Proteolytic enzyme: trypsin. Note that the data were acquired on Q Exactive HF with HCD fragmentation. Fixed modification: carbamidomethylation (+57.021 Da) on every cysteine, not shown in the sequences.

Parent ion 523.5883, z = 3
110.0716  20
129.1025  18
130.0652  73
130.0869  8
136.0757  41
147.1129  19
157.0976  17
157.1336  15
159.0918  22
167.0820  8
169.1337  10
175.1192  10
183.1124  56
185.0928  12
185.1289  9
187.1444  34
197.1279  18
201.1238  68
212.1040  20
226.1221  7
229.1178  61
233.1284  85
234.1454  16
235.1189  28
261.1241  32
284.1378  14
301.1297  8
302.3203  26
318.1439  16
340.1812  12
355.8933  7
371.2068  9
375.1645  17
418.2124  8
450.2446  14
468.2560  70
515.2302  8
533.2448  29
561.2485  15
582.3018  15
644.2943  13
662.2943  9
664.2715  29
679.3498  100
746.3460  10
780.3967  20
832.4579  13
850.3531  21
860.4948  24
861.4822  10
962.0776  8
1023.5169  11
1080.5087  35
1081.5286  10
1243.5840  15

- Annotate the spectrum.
  y1 = 147.1129, y2 = 234.1454, y3 = 371.2068, y4 = 468.2560, y5 = 582.3018, y6 = 679.3498, y6^2 = 340.1812, y7 = 780.3967, y9 = 1023.5169, y10 = 1080.5087, y11 = 1243.5840, b2 = 229.1178, y1-H2O = 129.1025, y1-NH3 = 130.0869, y4-H2O = 450.2446, y4-NH3^2 = 226.1221, a2 = 201.1238, internal-PN = 212.1040, internal-PY-CO = 233.1284, internal-PH = 235.1189, internal-PY = 261.1241, internal-GGW = 301.1297, internal-PYG = 318.1439, internal-PYGG = 375.1645, internal-PNPHS = 533.2448, internal-PYGGW = 561.2485, internal-PYGGWT = 662.2943, Imm-H = 110.0716, Imm-Y = 136.0757, Imm-W = 159.0918

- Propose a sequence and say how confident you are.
  LDPYGGWTPNPHSK
Confidence in the match: 0.99
Competing matches: n/a

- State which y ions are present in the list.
  y1, y2, y3, y4, y5, y6, y7, y9, y10 and y11.

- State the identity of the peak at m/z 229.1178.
  Ion b2 is the peak at m/z 229.1178: the first 2 residues (LD), charge 1+.

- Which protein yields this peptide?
  Aminoacyl-histidine dipeptidase (QR46_4897, A0A132NM51), residues 415 to 428.